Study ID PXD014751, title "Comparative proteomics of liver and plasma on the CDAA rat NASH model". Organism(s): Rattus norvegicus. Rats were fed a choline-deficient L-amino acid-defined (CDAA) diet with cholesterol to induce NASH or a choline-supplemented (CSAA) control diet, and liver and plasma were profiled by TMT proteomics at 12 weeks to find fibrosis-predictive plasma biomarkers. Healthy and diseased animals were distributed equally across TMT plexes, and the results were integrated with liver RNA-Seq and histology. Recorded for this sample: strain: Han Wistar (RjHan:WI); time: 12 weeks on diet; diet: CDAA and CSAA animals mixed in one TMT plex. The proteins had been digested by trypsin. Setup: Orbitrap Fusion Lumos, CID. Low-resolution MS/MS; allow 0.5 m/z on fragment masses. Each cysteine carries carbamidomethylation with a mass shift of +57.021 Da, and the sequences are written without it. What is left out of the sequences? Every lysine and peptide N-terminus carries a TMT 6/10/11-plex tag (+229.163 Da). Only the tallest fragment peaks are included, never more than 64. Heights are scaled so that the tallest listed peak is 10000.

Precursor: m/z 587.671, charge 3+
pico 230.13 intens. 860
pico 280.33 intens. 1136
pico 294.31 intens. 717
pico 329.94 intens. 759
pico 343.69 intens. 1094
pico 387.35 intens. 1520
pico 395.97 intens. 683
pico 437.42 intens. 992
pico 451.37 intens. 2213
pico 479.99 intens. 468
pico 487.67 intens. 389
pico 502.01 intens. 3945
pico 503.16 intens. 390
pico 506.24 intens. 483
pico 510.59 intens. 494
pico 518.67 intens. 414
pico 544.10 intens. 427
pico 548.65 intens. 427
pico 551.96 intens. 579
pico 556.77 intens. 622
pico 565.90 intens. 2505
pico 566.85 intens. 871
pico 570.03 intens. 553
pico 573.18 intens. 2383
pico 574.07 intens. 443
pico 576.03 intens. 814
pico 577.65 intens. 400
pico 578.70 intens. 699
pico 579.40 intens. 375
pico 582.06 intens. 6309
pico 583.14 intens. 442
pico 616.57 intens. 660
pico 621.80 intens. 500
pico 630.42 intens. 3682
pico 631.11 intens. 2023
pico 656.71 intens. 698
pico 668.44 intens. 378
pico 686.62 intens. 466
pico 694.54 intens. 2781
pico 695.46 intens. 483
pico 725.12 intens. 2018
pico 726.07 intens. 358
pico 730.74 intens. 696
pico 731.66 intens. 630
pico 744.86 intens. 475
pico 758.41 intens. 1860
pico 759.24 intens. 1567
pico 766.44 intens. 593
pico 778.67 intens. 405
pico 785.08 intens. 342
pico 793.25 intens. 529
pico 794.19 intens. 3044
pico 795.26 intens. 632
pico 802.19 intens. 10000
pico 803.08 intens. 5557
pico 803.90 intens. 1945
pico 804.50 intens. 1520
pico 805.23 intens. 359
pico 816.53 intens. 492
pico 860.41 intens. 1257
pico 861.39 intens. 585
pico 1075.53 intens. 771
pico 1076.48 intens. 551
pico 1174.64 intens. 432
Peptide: KVSQTQEQQAR 99%
Mods: only the fixed ones; Molecular formula: C68[13C]8H131N21[15N]2O24; Calculated monoisotopic mass: 1759.9946 Da; Intensity explained: 35%; Bond coverage: 9 of 10; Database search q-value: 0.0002; Observed mass: 1759.991 Da; Residues whose order the peaks leave open: T5-Q6
Marked peaks:
| m/z | ion |
|---|---|
| 502.01 | b5++ or y4+ |
| 630.42 | b7++ |
| 794.19 | b10++ |
| 694.54 | b8++ |
| 565.90 | b6++ |
| 451.37 | b4++ |
| 631.11 | y5+ |
| 758.41 | b9++ |
| 387.35 | b3++ |
| 860.41 | y7+ |
| 343.69 | b2++ |
| 1075.53 | y9+ |
| 861.39 | y7+ 13C |
| 1076.48 | y9+ 13C |
| 1174.64 | y10+ |
| 668.44 | b2-H2O+ |